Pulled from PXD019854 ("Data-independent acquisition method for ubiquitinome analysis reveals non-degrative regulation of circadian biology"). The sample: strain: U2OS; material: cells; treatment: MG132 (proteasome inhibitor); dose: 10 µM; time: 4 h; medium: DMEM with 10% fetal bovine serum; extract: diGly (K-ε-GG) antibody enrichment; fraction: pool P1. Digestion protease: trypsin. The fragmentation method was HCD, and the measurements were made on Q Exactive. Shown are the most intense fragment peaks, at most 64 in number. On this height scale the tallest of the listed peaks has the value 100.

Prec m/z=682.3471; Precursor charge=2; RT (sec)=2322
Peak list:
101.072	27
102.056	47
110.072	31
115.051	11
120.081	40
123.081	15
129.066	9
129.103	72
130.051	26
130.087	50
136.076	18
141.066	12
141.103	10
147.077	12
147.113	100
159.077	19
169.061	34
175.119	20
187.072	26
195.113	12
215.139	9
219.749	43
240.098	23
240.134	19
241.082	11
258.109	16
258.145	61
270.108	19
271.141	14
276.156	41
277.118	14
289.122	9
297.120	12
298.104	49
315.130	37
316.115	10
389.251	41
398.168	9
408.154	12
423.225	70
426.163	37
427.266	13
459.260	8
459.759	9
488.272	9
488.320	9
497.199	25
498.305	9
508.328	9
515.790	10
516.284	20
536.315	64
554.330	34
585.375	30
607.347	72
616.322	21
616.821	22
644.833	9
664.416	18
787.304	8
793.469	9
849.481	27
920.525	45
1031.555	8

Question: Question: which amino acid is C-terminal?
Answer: It is lysine (K).

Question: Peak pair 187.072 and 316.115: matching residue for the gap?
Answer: Taking the difference yields 129.043, in agreement with glutamate (E), residue mass 129.043.

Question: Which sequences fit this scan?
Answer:
- EGEQAK(gg)AIFEK [90%]
- EGEQAK(gg)ALFEK [5%]

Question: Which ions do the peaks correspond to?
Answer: immonium Q = 101.072 | a1 = 102.056 | immonium F = 120.081 | y1-H2O = 129.103 | y1-NH3 = 130.087 | y1 = 147.113 | a2 = 159.077 | b2-H2O = 169.061 | b2 = 187.072 | int(EQ-H2O) = 240.098 | int(EQ) = 258.109 | y2-H2O = 258.145 | y2 = 276.156 | int(FE) = 277.118 | int(GEQ-H2O) = 297.120 | b3-H2O = 298.104 | int(GEQ) = 315.130 | b3 = 316.115 | y3 = 423.225 | b4-H2O = 426.163 | int(K(gg)AI) = 427.266 | b5-H2O = 497.199 | int(AK(gg)AI) = 498.305 | y8-H2O^2 = 515.790 | y8-NH3^2 = 516.284 | y4 = 536.315 | y5 = 607.347 | y6 = 849.481 | y7 = 920.525 | y8-NH3 = 1031.555